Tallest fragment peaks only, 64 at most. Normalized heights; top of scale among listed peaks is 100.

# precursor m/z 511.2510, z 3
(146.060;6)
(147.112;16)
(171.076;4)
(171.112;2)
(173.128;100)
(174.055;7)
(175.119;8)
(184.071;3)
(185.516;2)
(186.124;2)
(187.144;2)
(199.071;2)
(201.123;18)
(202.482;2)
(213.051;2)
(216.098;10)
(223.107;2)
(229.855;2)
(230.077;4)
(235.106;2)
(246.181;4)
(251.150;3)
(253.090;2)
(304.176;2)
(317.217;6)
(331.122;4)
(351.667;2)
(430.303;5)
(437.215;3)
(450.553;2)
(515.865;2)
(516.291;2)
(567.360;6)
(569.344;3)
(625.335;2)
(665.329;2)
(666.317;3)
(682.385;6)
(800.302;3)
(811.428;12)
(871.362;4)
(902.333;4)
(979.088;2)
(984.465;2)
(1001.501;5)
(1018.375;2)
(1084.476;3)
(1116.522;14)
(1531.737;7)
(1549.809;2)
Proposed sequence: SLTNDW[Trp->Kynurenin]EDHLAVK
P(correct): 0.90
Mods: oxidation to kynurenine on W6 | Formula: C66H102N18O24 | Precursor error: -0.2 ppm | Backbone bonds with an ion: 10 of 12 | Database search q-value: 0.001 | Order taken from the database: S1-L2, T3-N4
Peak labels:
ion	m/z
y1	147.112
internal AV	171.112
a2	173.128
b2	201.123
internal TN	216.098
internal ND	230.077
y2	246.181
internal HL	251.150
internal DH	253.090
y3	317.217
internal TND	331.122
y4	430.303
internal DHLA	437.215
y5	567.360
y11^2	666.317
y6	682.385
y7	811.428
y8	1001.501
y9	1116.522
p	1531.737

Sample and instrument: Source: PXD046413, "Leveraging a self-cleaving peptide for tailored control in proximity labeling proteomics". The material is from Homo sapiens. Conditions of this sample: material: cells; extract: streptavidin pull-down of biotinylated proteins. Peptides were produced with trypsin as the protease. MS instrument: Q Exactive HF. Processing: isotope clusters collapsed and converted to charge 1; other peaks left as measured.